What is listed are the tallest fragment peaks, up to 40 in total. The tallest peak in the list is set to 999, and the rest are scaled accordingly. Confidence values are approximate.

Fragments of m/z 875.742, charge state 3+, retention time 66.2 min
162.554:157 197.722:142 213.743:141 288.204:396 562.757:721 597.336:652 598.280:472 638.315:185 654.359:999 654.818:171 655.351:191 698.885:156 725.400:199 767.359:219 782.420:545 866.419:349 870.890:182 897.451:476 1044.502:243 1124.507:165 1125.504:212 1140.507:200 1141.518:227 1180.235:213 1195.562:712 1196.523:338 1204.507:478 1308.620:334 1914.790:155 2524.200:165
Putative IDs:
1) C(+57.02)VGHALEVEEALLC(+57.02)M(+15.99)DGAGPPDLR (prob. 99%)
Modifications: carbamidomethylation on C1, carbamidomethylation on C14 and oxidation on M15
Formula: C109H177N31O38S3
Calculated mass: 2624.2033 Da
Intensity explained: 79%
Cleavages seen: 13 of 23
Species: Homo sapiens
Observed mass: 2624.204 Da
Marked peaks:
654.359	y6
562.757	b10^2
1195.562	b11
597.336	y5
782.420	y8
1204.507	y11
897.451	y9
598.280	b11^2
288.204	y2
866.419	b8
1308.620	b12
1141.518	y11-CH4SO 13C
767.359	b7
1125.504	b10 13C
1140.507	y11-CH4SO
725.400	y7
638.315	b6
654.818	b12^2
1124.507	b10

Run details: This sample is of Homo sapiens origin. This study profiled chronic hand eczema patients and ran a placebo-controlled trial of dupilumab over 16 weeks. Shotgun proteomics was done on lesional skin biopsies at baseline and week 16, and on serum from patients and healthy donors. The sample: material: skin. Proteins were cut into peptides with trypsin. Fragmentation was carried out by HCD, with Orbitrap Exploris 480 as the instrument.